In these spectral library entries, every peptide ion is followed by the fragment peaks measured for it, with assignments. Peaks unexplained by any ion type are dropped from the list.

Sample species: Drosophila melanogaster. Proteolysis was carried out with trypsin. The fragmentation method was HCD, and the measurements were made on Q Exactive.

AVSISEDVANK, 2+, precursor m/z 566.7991
102.055   6.8% E immonium, 129.102   43.3% y1-H2O, 130.086   18.8% y1-NH3, 143.118   100.0% a2, 147.113   29.7% y1, 169.097   15.8% internal VS-H2O, 171.113   44.8% b2, 173.128   45.4% internal SI-CO, 183.112   5.7% internal SI-H2O, 187.108   10.3% internal VS
201.123   17.2% internal SI, 215.102   6.3% internal DV, 217.082   4.0% internal SE, 240.134   22.5% b3-H2O, 244.129   4.5% y2-NH3, 258.144   22.9% b3, 261.155   18.0% y2, 332.109   14.0% internal SED, 332.192   22.1% y3, 431.174   5.2% internal SEDV
431.261   9.8% y4, 546.290   10.2% y5, 675.330   9.3% y6, 762.362   47.2% y7, 875.445   11.0% y8, 962.479   35.1% y9
Assignment confidence: 0.99

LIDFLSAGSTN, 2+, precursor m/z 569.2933
116.034   3.3% y1-NH3, 120.081   20.3% F immonium, 133.061   100.0% y1, 159.076   7.0% internal SA, 171.076   7.0% internal ST-H2O, 189.087   4.7% internal ST, 199.180   68.9% a2, 201.123   4.7% internal LS, 216.098   29.2% y2-H2O, 217.082   13.0% y2-NH3
227.175   27.0% b2, 229.118   6.5% internal ID, 233.165   7.6% internal FL-CO, 234.108   40.5% y2, 235.107   15.4% internal DF-CO, 261.159   8.2% internal FL, 263.102   26.4% internal DF, 303.129   7.7% y3-H2O, 321.139   3.6% y3, 329.181   3.1% internal LSAG
330.182   5.5% internal FLS-H2O, 342.202   34.3% b3, 348.191   6.4% internal FLS, 360.149   5.7% y4-H2O, 376.186   34.0% internal IDF, 378.161   3.5% y4, 431.188   3.6% y5-H2O, 449.199   5.3% y5, 461.276   10.5% a4, 463.219   4.9% internal DFLS
489.270   13.2% b4, 536.229   4.6% y6
Assignment confidence: 0.99

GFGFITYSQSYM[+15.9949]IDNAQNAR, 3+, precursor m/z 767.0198
101.071   14.9% Q immonium, 120.081   88.5% F immonium, 136.076   100.0% Y immonium, 175.119   21.0% y1, 177.102   61.4% a2, 187.144   10.9% internal IT-CO, 205.097   38.9% b2, 215.139   13.7% internal IT, 216.098   18.9% internal SQ, 223.108   8.7% internal YS-CO
230.079   8.4% internal DN, 237.123   36.4% internal TY-CO, 246.156   10.5% y2, 251.102   9.4% internal YS, 262.118   44.5% b3, 265.118   14.9% internal TY, 360.197   21.0% y3, 381.192   31.0% a4, 409.187   14.2% b4, 488.257   23.8% y4
559.295   25.4% y5, 673.337   53.8% y6, 771.340   9.4% y7-NH3, 788.363   73.0% y7, 901.448   45.8% y8, 984.483   25.0% y9-CH4SO, 1048.483   17.2% y9, 1147.543   10.5% y10-CH4SO, 1211.555   8.6% y10, 1234.580   14.3% y11-CH4SO
1298.575   10.5% y11
Assignment confidence: 0.99

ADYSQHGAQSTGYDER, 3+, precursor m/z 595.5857
101.071   22.3% Q immonium, 110.071   37.7% H immonium, 136.076   100.0% Y immonium, 159.076   30.5% a2, 175.119   31.2% y1, 187.071   25.4% b2, 195.088   7.5% internal HG, 251.102   14.1% internal YS, 266.124   7.0% internal QH, 304.161   80.4% y2
353.155   7.1% internal SQH, 394.182   6.0% internal QHGA, 419.191   10.7% y3, 582.249   9.9% y4, 602.255   5.3% b12++, 610.769   18.6% y11++, 639.273   47.0% y5, 718.310   6.8% y13++, 740.318   21.7% y6, 759.308   8.6% b7
791.328   10.4% y14-NH3++, 799.844   10.4% y14++, 827.353   27.1% y7, 830.346   10.1% b8, 938.383   6.8% y8-NH3, 955.403   7.8% y8, 1026.443   6.6% y9, 1027.429   5.3% b10-H2O, 1083.469   25.9% y10, 1220.509   5.1% y11
Assignment confidence: 0.99